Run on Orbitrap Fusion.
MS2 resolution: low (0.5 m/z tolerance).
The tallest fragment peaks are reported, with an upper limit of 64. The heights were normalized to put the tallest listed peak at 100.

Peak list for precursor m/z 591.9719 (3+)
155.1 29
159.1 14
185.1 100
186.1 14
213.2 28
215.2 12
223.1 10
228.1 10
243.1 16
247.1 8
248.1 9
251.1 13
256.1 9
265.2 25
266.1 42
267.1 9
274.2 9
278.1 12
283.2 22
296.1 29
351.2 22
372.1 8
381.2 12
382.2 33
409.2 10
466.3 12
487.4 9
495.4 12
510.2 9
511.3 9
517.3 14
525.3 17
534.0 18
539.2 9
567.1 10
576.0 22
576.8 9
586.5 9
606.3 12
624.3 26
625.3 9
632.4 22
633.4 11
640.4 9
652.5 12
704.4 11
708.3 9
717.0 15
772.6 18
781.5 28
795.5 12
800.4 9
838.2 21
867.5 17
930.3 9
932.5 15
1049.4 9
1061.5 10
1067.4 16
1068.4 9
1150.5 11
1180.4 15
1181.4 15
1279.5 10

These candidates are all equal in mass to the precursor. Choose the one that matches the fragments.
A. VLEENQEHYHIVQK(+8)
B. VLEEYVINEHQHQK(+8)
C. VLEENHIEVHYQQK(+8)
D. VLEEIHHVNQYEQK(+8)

Candidate A, VLEENQEHYHIVQK(+8). Matched b and y ion counts: 17 for A, 8 for B, 7 for C and 8 for D.

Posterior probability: 0.99
Marked peaks: 155.1 [y1]; 185.1 [a2]; 213.2 [b2]; 248.1 [y4(2+)]; 265.2 [y2-18]; 266.1 [y2-17]; 283.2 [y2]; 382.2 [y3]; 495.4 [y4]; 632.4 [y5]; 633.4 [y5 isotope]; 640.4 [b10(2+)]; 652.5 [y10(2+)]; 717.0 [y11(2+)]; 781.5 [y12(2+)]; 795.5 [y6]; 838.2 [y13(2+)]; 932.5 [y7]; 1061.5 [y8]; 1279.5 [b10]